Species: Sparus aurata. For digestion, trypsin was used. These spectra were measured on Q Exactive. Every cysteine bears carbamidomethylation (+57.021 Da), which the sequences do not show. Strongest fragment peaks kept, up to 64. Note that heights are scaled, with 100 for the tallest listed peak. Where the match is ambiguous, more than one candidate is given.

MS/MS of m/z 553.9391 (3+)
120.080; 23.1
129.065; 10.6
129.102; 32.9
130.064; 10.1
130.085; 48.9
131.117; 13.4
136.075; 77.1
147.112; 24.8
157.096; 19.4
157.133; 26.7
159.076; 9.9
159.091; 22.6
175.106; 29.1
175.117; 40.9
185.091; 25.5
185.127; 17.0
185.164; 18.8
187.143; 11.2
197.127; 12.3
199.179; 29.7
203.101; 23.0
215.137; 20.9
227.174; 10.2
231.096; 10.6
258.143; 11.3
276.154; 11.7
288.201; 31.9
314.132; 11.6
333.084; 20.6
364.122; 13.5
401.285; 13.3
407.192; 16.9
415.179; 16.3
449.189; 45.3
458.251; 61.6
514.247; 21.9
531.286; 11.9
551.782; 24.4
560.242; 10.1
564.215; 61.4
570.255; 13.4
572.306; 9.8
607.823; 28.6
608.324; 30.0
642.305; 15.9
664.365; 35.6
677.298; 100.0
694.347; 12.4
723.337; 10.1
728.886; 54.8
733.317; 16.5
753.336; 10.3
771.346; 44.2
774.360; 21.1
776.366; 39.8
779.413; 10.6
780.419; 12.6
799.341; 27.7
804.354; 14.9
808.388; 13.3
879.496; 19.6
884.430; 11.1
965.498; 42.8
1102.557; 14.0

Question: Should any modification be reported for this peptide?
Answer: None to report.

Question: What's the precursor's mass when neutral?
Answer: 1658.795 Da [(m/z − 1.00728) × 3].

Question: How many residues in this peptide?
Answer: Length: 14 residues.

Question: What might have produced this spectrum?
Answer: SPTEVQELVLDNCR - 99%

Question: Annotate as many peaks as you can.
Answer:
a(2): 157.10
y(1): 175.12
b(2): 185.09
a(3): 258.14
b(4): 415.18
y(3): 449.19
b(5): 514.25
y(4): 564.22
b(6): 642.31
y(5): 677.30
b(7)-H2O: 753.34
b(7): 771.35
y(6): 776.37
b(8): 884.43

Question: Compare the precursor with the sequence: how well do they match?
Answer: m/z (calc) = 553.9384; error = +1.3 ppm.

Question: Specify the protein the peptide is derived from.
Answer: Acidic leucine-rich nuclear phosphoprotein 32 family member (LOC115590221, A0A671UQS4), residues 15 to 28.

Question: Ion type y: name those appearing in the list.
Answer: y1, y3, y4, y5 and y6.